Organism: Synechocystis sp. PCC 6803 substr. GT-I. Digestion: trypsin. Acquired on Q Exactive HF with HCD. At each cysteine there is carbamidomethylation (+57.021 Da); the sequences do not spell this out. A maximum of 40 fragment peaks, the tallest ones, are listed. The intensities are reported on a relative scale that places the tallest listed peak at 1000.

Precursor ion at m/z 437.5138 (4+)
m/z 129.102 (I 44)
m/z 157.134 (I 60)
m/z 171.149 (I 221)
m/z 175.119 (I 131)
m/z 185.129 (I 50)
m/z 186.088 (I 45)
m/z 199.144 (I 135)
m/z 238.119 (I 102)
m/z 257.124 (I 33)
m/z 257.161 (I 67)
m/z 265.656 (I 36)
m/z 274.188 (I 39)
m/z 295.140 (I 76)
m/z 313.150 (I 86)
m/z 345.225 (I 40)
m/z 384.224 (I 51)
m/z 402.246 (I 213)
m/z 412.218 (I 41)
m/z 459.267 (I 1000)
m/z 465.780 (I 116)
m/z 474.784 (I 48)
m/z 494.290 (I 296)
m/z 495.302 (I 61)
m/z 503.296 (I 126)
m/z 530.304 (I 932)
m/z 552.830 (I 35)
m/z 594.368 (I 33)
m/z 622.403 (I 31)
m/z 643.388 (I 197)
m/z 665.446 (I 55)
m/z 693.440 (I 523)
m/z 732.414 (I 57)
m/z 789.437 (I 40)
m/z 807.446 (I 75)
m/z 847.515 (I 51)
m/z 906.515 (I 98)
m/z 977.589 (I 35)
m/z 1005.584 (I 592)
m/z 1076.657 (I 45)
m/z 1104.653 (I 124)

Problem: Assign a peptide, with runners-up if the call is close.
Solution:
1. VVVRPAAPGTGVIAGGAVR	0.99

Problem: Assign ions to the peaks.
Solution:
m/z 157.134: IA-CO internal
m/z 171.149: a(2)
m/z 175.119: y(1)
m/z 185.129: IA internal
m/z 186.088: AGG internal
m/z 199.144: b(2)
m/z 257.124: AGGA internal
m/z 257.161: y(2)-NH3
m/z 265.656: y(6)++
m/z 274.188: y(2)
m/z 313.150: PGTG internal
m/z 345.225: y(3)
m/z 402.246: y(4)
m/z 412.218: PGTGV internal
m/z 459.267: y(5)
m/z 465.780: b(10)-H2O++
m/z 474.784: b(10)++
m/z 494.290: b(11)-H2O++
m/z 503.296: b(11)++
m/z 530.304: y(6)
m/z 552.830: b(12)++
m/z 622.403: b(6)
m/z 643.388: y(7)
m/z 665.446: a(7)
m/z 693.440: b(7)
m/z 847.515: b(9)
m/z 977.589: a(11)
m/z 1005.584: b(11)
m/z 1076.657: a(12)
m/z 1104.653: b(12)

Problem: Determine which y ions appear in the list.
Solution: y1, y2, y3, y4, y5, y6 and y7.

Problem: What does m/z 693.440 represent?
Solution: m/z 693.440: b(7), the first 7 residues (VVVRPAA), charge 1+.

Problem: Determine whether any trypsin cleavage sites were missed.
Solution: Zero.

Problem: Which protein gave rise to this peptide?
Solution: Small ribosomal subunit protein uS5 (rpsE, P73304), residues 101 to 119.